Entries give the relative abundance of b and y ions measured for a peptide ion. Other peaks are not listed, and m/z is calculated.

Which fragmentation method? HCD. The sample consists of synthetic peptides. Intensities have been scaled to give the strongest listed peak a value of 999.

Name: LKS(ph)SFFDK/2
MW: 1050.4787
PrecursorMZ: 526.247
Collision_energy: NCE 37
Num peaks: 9
147.1128 899 y1
242.1863 470 b2
262.1397 999 y2
409.2082 719 y3
469.7046 200 y7++
556.2766 190 y4
643.3086 380 y5
790.3535 140 b6
810.3069 140 y6

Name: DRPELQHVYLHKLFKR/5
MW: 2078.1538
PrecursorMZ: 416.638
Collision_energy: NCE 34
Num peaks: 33
175.1190 999 y1
249.6190 26 b4++
272.1353 794 b2
276.8449 102 y6+++
282.1868 38 y4++
303.2139 205 y2
346.2343 282 y5++
368.8941 13 y8+++
369.1881 128 b3
370.1903 38 b6++
401.9169 13 y9+++
414.7638 743 y6++
438.7198 230 b7++
447.6032 384 y10+++
450.2823 525 y3
471.3058 192 y7++
488.2540 115 b8++
498.2307 743 b4
506.2722 26 b12+++
527.9841 38 y12+++
552.8375 359 y8++
563.3664 922 y4
569.7856 38 b9++
570.9982 26 y13+++
602.3717 282 y9++
611.3148 154 b5
655.3829 51 y15+++
670.9011 141 y10++
691.4614 448 y5
739.3734 115 b6
828.5203 128 y6
941.6043 51 y7
1104.6676 51 y8

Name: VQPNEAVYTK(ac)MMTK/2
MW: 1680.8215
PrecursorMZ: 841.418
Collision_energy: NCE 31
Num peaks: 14
147.1128 110 y1
228.1343 390 b2
248.1605 130 y2
379.2010 120 y3
510.2415 170 y4
680.3470 210 y5
727.8546 440 y12++
781.3947 400 y6
944.4580 999 y7
1043.5264 529 y8
1114.5635 470 y9
1243.6061 360 y10
1357.6490 190 y11
1454.7018 869 y12

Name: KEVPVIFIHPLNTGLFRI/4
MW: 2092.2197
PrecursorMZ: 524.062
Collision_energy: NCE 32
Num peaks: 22
132.1019 999 y1
258.1448 55 b2
274.6814 74 y4++
288.2030 92 y2
357.2133 500 b3
435.2714 666 y3
454.2660 370 b4
515.8058 55 y9++
547.3276 74 y14+++
548.3555 370 y4
553.3344 629 b5
580.8450 55 b10++
584.3353 166 y10++
605.3770 296 y5
637.3870 55 b11++
666.4185 204 b6
694.4084 185 b12++
706.4246 130 y6
714.4115 240 y12++
770.9536 111 y13++
773.4431 74 b14++
1030.6044 278 y9

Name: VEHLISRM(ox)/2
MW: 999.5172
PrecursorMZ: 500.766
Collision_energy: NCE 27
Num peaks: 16
166.0532 300 y1
229.1183 70 b2
322.1544 10 y2
366.1772 300 b3
386.7104 999 y6++
409.1864 160 y3
418.2429 30 b7++
451.2317 160 y7++
479.2613 140 b4
522.2704 370 y4
592.3453 50 b5
635.3545 330 y5
679.3774 10 b6
772.4134 120 y6
835.4785 10 b7
901.4560 10 y7

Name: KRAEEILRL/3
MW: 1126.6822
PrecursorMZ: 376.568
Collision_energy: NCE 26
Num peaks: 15
132.1019 30 y1
201.1472 20 y3++
243.1452 20 b4++
257.6892 40 y4++
288.2030 240 y2
307.6665 50 b5++
364.2085 30 b6++
401.2871 999 y3
485.2831 40 b4
500.3009 240 y8++
514.3712 400 y4
614.3256 100 b5
643.4138 130 y5
727.4097 10 b6
772.4564 10 y6

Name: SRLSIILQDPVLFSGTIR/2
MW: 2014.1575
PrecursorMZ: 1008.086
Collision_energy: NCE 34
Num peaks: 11
175.1190 187 y1
244.1404 31 b2
670.4246 31 b6
911.5673 31 b8
989.5778 999 y9
1026.5942 874 b9
1104.6047 62 y10
1222.7155 31 b11
1232.6633 31 y11
1345.7474 94 y12
1458.8315 62 y13

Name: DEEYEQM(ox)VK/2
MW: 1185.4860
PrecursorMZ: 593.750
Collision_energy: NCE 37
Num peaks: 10
147.1128 170 y1
245.0768 999 b2
246.1812 120 y2
374.1194 210 b3
393.2166 230 y3
407.1942 10 y6++
521.2752 170 y4
650.3178 270 y5
813.3811 220 y6
942.4237 90 y7

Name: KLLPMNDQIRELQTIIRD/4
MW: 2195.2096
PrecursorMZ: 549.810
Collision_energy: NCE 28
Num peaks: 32
134.0448 149 y1
242.1863 85 b2
258.6606 64 y4++
290.1459 85 y2
309.1845 64 y5++
355.2704 531 b3
403.2299 999 y3
406.7204 42 b7++
446.9115 42 b11+++
452.3231 255 b4
470.7497 21 b8++
516.3140 446 y4
527.2917 106 b9++
560.9749 85 b14+++
572.3276 213 y9++
583.3636 234 b5
605.3423 42 b10++
614.6561 298 y15+++
617.3617 914 y5
628.8697 446 y10++
652.3508 42 y16+++
669.8635 340 b11++
692.8990 191 y11++
697.4066 64 b6
726.4056 531 b12++
745.4203 64 y6
750.4125 255 y12++
790.4349 319 b13++
807.4339 191 y13++
812.4335 64 b7
840.9587 276 b14++
940.4921 42 b8